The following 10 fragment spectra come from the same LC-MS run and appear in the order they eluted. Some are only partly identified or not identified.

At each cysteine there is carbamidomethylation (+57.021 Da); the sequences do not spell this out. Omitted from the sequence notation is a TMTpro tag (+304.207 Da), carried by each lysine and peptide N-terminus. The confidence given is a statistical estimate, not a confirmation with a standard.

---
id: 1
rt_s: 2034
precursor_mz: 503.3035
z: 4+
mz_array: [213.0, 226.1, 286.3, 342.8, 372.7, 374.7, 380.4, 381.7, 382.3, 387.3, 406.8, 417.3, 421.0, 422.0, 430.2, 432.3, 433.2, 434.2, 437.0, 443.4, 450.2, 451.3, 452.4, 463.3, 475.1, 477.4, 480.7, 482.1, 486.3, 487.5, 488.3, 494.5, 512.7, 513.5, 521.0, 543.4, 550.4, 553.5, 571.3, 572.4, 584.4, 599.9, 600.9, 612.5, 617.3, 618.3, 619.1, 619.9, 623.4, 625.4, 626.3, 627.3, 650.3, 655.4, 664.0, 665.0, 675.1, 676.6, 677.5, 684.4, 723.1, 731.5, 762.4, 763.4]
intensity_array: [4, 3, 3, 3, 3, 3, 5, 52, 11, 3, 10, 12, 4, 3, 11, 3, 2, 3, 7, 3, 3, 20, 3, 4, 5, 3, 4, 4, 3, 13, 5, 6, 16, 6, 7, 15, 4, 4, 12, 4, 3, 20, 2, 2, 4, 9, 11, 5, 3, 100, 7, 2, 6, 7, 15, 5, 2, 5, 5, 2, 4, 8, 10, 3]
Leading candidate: no reliable match

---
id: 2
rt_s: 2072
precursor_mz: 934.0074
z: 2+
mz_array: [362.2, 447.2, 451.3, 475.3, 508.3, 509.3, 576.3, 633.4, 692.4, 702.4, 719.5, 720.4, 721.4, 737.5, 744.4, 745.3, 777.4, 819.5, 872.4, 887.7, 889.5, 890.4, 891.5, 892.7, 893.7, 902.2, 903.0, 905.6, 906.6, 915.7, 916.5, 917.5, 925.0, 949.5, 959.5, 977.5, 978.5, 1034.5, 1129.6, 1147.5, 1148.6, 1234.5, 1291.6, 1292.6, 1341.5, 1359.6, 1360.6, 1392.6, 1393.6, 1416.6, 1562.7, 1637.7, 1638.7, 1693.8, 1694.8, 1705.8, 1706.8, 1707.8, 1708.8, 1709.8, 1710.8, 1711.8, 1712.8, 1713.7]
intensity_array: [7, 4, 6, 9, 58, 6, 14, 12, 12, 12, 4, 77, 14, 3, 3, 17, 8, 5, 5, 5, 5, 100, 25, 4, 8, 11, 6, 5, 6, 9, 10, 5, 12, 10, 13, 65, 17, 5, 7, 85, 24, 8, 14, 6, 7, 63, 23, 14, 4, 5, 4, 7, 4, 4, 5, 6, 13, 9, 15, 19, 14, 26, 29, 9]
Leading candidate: ETPSQENGPTAK (prob. 0.65); alternatively another sequence or form (prob. 0.35)
Fragment annotation: y1 at 451.3; y4-H2O or b4-NH3 at 702.4; b4 at 719.5; y4 at 720.4; y4 13C at 721.4; y5 at 777.4; a5 at 819.5; prec-H2O++ at 925.0; b6-NH3 at 959.5; b8-H2O at 1129.6; b8 at 1147.5

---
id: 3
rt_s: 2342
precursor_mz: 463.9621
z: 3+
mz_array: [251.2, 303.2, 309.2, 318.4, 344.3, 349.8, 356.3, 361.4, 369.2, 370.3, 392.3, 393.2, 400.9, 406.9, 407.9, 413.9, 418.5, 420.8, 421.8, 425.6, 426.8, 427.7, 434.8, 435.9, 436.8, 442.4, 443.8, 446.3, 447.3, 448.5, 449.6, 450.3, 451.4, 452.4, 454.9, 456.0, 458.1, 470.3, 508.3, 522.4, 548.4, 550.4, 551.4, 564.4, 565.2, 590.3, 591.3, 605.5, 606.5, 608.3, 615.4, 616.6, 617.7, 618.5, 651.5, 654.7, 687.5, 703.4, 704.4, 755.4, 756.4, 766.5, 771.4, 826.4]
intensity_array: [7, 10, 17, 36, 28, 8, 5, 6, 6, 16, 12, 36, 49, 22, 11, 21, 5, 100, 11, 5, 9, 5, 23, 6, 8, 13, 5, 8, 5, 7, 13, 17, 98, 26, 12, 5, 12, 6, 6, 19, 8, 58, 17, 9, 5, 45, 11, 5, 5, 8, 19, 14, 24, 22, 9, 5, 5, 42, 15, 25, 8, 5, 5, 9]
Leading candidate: LHAEAIK (prob. 0.25); alternatively IAEHIAK (prob. 0.20); alternatively VGEIHVK (prob. 0.15); alternatively another sequence or form (prob. 0.40)
Different peptides fit this precursor.
Fragment annotation, assuming the first: y3++ at 318.4; b5++ at 413.9; y1 at 451.4; y1 13C at 452.4; prec-H2O+++ at 458.1; b6++ at 470.3; y2 at 564.4; b3-H2O at 608.3; b4 at 755.4; b4 13C at 756.4; b5 at 826.4

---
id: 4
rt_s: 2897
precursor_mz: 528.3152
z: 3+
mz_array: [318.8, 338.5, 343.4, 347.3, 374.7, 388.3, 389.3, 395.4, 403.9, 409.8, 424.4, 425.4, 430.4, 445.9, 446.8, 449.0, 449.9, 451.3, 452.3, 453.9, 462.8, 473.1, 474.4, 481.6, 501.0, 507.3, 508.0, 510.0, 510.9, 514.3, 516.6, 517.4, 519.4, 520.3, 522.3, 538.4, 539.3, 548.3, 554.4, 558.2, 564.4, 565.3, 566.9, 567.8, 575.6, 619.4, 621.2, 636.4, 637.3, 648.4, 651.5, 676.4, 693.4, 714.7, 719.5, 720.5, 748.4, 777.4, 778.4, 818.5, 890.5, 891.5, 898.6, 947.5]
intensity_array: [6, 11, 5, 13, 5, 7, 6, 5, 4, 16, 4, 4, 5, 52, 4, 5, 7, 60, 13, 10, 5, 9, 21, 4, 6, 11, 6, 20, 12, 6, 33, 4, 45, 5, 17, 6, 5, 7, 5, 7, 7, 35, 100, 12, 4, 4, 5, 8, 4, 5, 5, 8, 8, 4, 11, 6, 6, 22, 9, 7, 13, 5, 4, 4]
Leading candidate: TIEELQNK (prob. 0.95)
Monoisotopic mass: 1581.9223 Da; Protein: Keratin, type I cytoskeletal 17 (KRT17, Q04695); Residues whose order the peaks leave open: T1-I2
Fragment annotation: y3++ at 347.3; y4++ at 403.9; b5++ at 445.9; y1 at 451.3; y1 13C at 452.3; b6++ at 510.0; b2 at 519.4; b2 13C at 520.3; prec-H2O+++ at 522.3; y2-NH3 at 548.3; y2 at 565.3; b7++ at 566.9; b3 at 648.4; y3-NH3 at 676.4; y3 at 693.4; b4 at 777.4; b4 13C at 778.4; b5 at 890.5; b5 13C at 891.5

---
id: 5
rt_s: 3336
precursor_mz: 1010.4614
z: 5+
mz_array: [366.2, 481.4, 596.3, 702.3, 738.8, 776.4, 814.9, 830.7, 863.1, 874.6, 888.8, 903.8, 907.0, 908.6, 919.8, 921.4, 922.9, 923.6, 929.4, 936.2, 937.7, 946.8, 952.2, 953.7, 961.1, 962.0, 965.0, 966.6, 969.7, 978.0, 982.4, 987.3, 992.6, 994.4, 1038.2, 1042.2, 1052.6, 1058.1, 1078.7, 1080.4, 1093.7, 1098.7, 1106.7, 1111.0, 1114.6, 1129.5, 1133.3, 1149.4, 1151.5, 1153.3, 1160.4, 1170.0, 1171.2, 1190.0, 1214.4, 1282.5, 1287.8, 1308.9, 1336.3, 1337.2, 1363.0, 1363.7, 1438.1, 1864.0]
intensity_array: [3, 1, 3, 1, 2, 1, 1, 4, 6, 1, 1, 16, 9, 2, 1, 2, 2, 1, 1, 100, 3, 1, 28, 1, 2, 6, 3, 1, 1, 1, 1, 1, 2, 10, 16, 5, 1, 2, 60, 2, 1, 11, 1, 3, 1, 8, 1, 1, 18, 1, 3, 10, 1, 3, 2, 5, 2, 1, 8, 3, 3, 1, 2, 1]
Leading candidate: no reliable match

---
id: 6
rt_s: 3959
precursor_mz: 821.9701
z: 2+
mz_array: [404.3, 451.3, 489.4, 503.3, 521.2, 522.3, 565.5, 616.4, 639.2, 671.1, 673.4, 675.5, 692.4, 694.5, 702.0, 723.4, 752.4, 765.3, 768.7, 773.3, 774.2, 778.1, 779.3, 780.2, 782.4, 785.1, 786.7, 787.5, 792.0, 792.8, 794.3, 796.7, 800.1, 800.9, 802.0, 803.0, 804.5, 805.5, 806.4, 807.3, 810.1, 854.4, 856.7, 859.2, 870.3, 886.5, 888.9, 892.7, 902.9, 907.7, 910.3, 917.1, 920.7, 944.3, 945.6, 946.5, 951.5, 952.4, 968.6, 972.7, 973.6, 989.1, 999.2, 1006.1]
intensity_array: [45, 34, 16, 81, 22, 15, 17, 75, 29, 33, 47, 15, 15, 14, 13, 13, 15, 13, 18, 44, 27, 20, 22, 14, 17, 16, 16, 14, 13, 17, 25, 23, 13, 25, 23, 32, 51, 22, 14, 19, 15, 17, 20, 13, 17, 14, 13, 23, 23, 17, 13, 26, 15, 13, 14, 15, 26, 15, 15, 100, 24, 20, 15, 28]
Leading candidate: no confident match

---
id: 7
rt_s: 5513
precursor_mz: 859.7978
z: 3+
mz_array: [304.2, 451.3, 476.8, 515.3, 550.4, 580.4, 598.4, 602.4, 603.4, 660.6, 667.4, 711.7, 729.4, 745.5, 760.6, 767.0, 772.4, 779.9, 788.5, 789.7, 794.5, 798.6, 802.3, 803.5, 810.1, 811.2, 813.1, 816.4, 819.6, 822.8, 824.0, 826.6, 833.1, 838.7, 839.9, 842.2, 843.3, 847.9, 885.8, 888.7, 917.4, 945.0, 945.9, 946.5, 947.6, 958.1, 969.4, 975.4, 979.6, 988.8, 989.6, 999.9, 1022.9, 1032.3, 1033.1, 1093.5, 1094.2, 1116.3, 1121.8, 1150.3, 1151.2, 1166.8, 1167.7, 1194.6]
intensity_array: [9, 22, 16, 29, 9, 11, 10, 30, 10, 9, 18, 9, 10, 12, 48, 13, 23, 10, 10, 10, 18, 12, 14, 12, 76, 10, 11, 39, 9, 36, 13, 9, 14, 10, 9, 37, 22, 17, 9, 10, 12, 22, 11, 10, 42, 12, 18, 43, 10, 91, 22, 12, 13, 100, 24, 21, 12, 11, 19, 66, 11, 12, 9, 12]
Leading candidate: not identified

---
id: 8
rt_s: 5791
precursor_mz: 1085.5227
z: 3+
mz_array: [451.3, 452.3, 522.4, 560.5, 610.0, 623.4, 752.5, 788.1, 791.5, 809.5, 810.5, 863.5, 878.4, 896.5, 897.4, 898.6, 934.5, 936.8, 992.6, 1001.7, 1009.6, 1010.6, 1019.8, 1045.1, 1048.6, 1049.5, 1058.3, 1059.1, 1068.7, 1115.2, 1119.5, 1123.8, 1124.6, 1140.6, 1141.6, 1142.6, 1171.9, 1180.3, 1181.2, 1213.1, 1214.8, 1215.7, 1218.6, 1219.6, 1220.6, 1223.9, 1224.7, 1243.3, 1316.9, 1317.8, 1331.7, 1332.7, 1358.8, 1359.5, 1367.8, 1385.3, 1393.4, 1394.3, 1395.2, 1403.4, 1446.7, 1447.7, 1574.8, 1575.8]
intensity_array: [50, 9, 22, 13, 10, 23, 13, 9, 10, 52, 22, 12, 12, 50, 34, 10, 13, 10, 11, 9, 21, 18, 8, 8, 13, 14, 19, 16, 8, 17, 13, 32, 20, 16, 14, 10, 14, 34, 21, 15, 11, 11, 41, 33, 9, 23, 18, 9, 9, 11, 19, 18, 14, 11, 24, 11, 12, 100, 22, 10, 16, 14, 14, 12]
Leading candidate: unknown

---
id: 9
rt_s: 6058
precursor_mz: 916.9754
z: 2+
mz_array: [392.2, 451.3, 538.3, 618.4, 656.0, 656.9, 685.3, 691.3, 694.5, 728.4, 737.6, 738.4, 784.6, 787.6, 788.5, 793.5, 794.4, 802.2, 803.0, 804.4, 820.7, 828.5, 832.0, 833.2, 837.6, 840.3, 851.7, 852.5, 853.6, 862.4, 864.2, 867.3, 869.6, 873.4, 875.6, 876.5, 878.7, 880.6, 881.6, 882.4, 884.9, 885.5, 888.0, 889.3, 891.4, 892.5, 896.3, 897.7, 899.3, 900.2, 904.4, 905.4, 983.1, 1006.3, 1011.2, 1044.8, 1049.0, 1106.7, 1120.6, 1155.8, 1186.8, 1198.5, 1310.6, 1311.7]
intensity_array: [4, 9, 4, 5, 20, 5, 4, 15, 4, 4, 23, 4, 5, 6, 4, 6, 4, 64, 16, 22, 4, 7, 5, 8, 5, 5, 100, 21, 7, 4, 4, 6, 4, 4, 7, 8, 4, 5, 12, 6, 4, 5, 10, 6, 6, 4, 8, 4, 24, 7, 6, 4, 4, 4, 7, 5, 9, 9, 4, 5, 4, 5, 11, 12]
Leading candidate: none found

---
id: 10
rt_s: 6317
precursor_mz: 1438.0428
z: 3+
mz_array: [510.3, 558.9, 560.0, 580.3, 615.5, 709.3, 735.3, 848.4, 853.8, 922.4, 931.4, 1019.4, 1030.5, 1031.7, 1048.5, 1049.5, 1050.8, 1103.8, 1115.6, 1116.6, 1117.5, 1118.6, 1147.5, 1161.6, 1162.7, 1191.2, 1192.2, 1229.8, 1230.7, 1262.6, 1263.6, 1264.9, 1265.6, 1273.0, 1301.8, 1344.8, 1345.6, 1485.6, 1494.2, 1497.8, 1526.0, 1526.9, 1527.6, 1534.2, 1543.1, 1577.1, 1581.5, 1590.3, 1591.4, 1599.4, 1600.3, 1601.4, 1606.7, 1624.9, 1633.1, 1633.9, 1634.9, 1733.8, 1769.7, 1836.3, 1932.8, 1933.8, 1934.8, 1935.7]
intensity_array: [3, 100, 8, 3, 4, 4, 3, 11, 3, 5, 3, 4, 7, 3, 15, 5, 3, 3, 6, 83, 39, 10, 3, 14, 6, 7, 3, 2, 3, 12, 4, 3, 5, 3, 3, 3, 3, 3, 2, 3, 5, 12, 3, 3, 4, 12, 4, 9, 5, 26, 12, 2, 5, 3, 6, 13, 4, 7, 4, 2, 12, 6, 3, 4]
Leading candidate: DDSIITVLTGNGDYYSSGNDLTNFTDIPPGGVEEK (prob. 0.99)
Monoisotopic mass: 4311.1204 Da; Protein: Enoyl-CoA delta isomerase 2 (ECI2, O75521); Residues whose order the peaks leave open: D1-I4, T6-V7, G10-Y15, S17-T25, D26-I27, G30-V32, E34-K35
Fragment annotation: y7++ at 510.3; y8++ at 558.9; y2 at 580.3; y3 at 709.3; b4 at 735.3; b5 at 848.4; y6 at 922.4; b6-H2O at 931.4; y7 at 1019.4; b7-H2O at 1030.5; b7-H2O 13C at 1031.7; b7 at 1048.5; b7 13C at 1049.5; y8 at 1116.6; y8 13C at 1117.5; y19++ at 1147.5; b8 at 1161.6; b8 13C at 1162.7; y20++ at 1191.2; b9 at 1262.6; y10 at 1344.8

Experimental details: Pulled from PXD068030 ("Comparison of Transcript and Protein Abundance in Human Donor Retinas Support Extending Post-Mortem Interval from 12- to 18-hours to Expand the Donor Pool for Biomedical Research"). Origin (species): Homo sapiens. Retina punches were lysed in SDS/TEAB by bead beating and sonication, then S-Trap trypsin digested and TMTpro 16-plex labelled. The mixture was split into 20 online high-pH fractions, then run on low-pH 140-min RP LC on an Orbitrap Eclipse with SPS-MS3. The sample: material: retina (macular punch inferior to fovea); mixed in multiplex: post-mortem interval 12 h and 18 h, 7 donors; fraction: high pH fraction 24% acetonitrile. Digestion was done with trypsin. Data were collected with CID fragmentation on Orbitrap Eclipse. Fragment masses are of low resolution, good to about 0.5 m/z.